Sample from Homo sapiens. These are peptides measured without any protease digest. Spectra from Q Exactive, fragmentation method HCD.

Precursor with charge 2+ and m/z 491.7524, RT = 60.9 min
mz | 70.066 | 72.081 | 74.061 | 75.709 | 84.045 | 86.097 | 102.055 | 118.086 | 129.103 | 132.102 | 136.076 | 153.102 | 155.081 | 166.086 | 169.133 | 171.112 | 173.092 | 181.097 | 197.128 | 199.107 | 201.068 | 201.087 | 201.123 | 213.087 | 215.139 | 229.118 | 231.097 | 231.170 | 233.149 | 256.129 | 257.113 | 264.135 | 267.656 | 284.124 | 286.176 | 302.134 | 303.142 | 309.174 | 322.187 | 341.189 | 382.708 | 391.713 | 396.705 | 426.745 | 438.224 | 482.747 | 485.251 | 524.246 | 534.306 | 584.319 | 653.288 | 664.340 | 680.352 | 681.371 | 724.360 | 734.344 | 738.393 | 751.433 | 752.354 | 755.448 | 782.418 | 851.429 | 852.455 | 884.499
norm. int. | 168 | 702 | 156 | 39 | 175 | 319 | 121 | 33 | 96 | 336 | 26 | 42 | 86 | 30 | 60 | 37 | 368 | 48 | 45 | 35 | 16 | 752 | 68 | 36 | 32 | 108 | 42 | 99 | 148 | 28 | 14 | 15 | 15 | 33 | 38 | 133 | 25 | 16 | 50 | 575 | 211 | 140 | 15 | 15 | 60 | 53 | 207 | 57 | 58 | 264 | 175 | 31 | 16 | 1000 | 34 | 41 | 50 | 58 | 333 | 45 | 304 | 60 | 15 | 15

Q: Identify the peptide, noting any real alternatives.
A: AETPVYRF
Posterior probability: 99%
Other candidates: none found

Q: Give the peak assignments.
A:
70.066  P immonium
72.081  V immonium
74.061  T immonium
84.045  E-H2O immonium
102.055  E immonium
136.076  Y immonium
166.086  y1
169.133  PV-CO internal
171.112  TP-CO internal
173.092  a2
181.097  TP-H2O internal
197.128  PV internal
199.107  TP internal
201.087  b2
213.087  ET-H2O internal
231.097  ET internal
284.124  b3-H2O
302.134  b3
322.187  y2
341.189  y5²⁺
382.708  y6-H2O²⁺
391.713  y6²⁺
482.747  precursor-H2O²⁺
485.251  y3
584.319  y4
664.340  y5-NH3
681.371  y5
782.418  y6

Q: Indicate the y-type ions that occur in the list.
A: y1, y2, y3, y4, y5 and y6.

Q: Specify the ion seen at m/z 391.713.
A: m/z 391.713 represents y6²⁺, namely the last 6 residues (TPVYRF), charge 2+.